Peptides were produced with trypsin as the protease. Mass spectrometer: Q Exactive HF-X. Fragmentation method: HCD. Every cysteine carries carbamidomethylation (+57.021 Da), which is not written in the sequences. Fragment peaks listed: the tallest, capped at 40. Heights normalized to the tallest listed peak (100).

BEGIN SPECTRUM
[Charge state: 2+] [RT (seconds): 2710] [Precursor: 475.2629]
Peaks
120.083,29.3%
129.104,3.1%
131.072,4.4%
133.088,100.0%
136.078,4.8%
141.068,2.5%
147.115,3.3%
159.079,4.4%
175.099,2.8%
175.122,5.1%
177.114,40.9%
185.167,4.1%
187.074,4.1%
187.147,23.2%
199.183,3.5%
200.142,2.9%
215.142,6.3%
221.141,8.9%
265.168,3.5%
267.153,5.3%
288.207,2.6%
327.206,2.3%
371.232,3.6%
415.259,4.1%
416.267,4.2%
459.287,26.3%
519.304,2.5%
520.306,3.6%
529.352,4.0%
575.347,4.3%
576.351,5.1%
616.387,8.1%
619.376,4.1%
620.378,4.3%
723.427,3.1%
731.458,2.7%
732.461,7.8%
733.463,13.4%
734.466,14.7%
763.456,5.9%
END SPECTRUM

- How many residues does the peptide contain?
  Residues: 8.

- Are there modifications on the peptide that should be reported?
  None to report.

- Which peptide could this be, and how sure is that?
  #1 GEFSLIQR (0.90)

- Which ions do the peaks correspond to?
  m/z 120.083: imm F
m/z 159.079: a2
m/z 175.122: y1
m/z 187.074: b2
m/z 416.267: y3
m/z 529.352: y4
m/z 616.387: y5
m/z 763.456: y6